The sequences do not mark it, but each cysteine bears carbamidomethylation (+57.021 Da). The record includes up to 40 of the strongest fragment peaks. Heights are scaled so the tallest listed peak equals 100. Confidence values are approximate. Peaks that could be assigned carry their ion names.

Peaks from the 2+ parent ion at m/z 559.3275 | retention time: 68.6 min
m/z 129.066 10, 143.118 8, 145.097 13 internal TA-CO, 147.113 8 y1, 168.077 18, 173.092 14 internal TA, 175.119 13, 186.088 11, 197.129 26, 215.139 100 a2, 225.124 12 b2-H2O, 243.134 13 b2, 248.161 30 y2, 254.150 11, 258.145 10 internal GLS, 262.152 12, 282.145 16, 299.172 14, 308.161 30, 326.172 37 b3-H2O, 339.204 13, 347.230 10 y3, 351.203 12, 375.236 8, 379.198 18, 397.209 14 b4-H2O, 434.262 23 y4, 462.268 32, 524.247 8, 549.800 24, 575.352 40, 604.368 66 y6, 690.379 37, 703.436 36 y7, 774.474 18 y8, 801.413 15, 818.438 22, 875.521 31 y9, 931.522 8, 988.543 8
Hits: {"EITAVGLSVTK": "almost certain, 99%"}
Modifications: none
Theoretical neutral mass: 1116.6390 Da
Bonds covered: 8 of 10
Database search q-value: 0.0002
From protein: Outer membrane protein transport protein, Ompp1/FadL/TodX family (HMPREF0397_0080, D5RA45)
Neutral mass: 1116.640 Da
Order not shown by the fragments: E1-I2, G6-L7
Looks chimeric with: QGLQDLSISR (2+, m/z 558.81): 175.119 = y1, 186.088 = b2, 262.152 = y2, 299.172 = b3, 375.236 = y3, 462.268 = y4, 575.352 = y5, 690.379 = y6, 818.438 = y7, 931.522 = y8, 988.543 = y9

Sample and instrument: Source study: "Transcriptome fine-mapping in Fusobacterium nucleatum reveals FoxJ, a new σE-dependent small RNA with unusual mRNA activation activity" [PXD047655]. Derived from Fusobacterium nucleatum subsp. nucleatum ATCC 23726. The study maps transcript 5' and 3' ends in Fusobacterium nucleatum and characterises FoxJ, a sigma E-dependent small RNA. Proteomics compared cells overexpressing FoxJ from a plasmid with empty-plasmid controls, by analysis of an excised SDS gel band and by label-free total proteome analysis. Experimental condition: strain: ATCC 23726; material: cells; genome: NZ_CP028109.1. Proteolysis: trypsin. Run on Orbitrap Fusion, fragmented with HCD.